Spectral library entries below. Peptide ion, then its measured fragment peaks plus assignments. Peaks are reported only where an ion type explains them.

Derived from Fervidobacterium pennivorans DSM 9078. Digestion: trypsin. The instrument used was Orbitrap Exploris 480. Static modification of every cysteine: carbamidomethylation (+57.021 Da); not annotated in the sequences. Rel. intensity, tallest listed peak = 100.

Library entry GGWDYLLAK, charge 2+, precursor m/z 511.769
[
129.102|15 [y1-H2O]
130.086|8 [y1-NH3]
136.076|10 [Y immonium]
147.113|18 [y1]
159.091|100 [W immonium]
199.180|2 [int(LL-CO)]
200.139|4 [y2-H2O]
201.123|2 [y2-NH3]
216.113|8 [int(GW-CO)]
218.150|25 [y2]
227.175|2 [int(LL)]
244.107|8 [int(GW)]
249.160|3 [int(YL-CO)]
251.103|3 [int(DY-CO)]
273.134|1 [a3]
277.155|5 [int(YL)]
279.097|14 [int(DY)]
283.118|2 [b3-H2O]
301.129|5 [b3]
302.113|5 [int(WD)]
331.233|17 [y3]
390.238|2 [int(YLL)]
392.181|20 [int(DYL)]
416.154|3 [b4]
444.318|10 [y4]
446.234|13 [y7-NH3^2+]
454.746|1 [y7^2+]
465.174|2 [int(WDY)]
505.266|5 [int(DYLL)]
607.381|15 [y5]
722.407|43 [y6]
908.488|3 [y7]
]
Match confidence: very strong, 99%

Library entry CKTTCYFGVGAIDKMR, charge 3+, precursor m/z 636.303
[
120.081|64 [F immonium]
129.102|60 [int(GV-CO)]
133.043|19 [a1]
136.076|58 [Y immonium]
157.097|5 [int(GV)]
157.133|9 [int(AI-CO)]
175.119|15 [y1]
185.128|4 [int(AI)]
205.097|3 [int(FG)]
244.129|3 [int(DK)]
262.085|4 [int(TC)]
271.122|7 [b2-H2O]
272.103|6 [b2-NH3]
283.143|8 [int(YF-CO)]
289.132|9 [b2]
296.106|4 [int(CY-CO)]
306.159|5 [y2]
311.140|4 [int(YF)]
324.101|3 [int(CY)]
326.134|4 [b5^2+]
331.686|6 [y5^2+]
367.206|5 [y6^2+]
368.159|5 [int(YFG)]
390.179|4 [b3]
395.715|18 [y7^2+]
434.254|24 [y3]
445.251|5 [y8^2+]
473.762|6 [y9^2+]
549.281|23 [y4]
651.257|12 [b5]
662.365|20 [y5]
733.401|16 [y6]
773.396|5 [y7-NH3]
790.423|100 [y7]
796.305|4 [b6-H2O]
797.298|3 [b6-NH3]
814.320|18 [b6]
889.493|15 [y8]
946.513|57 [y9]
1000.398|4 [b8-H2O]
1001.388|4 [b8-NH3]
1018.411|18 [b8]
1093.581|18 [y10]
1256.645|5 [y11]
]
Match confidence: strong, 95%

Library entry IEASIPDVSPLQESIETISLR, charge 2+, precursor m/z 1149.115
[
175.119|10 [y1]
183.149|4 [int(IP-CO)]
201.123|3 [int(SI)]
211.144|3 [int(IP)]
213.087|11 [int(PD)]
215.139|8 [a2]
243.134|29 [b2]
270.108|9 [int(EAS-H2O)]
288.119|4 [int(EAS)]
312.155|12 [int(PDV)]
314.170|14 [b3]
373.208|5 [a4]
375.234|10 [y3]
383.192|47 [b4-H2O]
399.186|10 [int(PDVS)]
401.203|25 [b4]
425.240|10 [int(IPDV)]
486.292|10 [a5]
488.318|3 [y4]
496.278|10 [b5-H2O]
514.286|5 [b5]
589.369|6 [y5]
693.387|6 [y12^2+]
718.411|6 [y6]
736.903|3 [y13^2+]
892.476|17 [y16^2+]
918.526|11 [y8]
1047.568|10 [y9]
1175.622|8 [y10]
1288.700|3 [y11]
1385.763|46 [y12]
1472.796|36 [y13]
1571.863|13 [y14]
1686.893|4 [y15]
1765.932|3 [y16-H2O]
1766.923|4 [y16-NH3]
1783.935|100 [y16]
]
Match confidence: very strong, 99%